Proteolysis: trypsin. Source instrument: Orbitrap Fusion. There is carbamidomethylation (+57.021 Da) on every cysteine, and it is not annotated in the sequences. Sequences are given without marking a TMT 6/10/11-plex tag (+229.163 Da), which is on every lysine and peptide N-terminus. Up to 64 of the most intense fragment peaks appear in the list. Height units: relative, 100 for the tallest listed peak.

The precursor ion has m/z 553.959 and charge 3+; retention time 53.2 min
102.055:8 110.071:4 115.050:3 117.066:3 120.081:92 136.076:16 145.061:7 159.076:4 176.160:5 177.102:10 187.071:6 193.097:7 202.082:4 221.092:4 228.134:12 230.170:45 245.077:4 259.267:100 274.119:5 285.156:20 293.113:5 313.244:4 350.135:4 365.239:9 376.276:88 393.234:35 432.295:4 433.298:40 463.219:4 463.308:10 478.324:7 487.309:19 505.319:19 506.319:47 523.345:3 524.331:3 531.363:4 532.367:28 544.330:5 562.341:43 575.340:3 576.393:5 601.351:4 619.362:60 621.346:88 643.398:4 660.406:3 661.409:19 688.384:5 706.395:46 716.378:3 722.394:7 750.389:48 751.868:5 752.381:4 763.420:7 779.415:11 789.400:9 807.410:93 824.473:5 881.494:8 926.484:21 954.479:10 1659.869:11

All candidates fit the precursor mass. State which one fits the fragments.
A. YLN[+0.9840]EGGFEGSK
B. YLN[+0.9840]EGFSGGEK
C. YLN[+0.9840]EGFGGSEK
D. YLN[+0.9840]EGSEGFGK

B (YLN[+0.9840]EGFSGGEK).

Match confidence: very strong, 99%
Assignments: 376.276 y1; 505.319 y2; 562.341 y3; 619.362 y4; 706.395 y5; 393.234 b1; 506.319 b2; 621.346 b3; 750.389 b4; 807.410 b5; 954.479 b6; 487.309 y2-H2O; 544.330 y3-H2O; 601.351 y4-H2O; 688.384 y5-H2O; 789.400 b5-H2O; 365.239 a1; 478.324 a2; 722.394 a4; 779.415 a5; 926.484 a6; 1659.869 parent; 115.050 int. GG; 117.066 int. SG-CO; 145.061 int. SG; 159.076 int. EG-CO; 187.071 int. EG; 202.082 int. SGG; 245.077 int. N[+0.9840]E; 102.055 E immonium; 120.081 F immonium; 136.076 Y immonium; 230.170 tag ion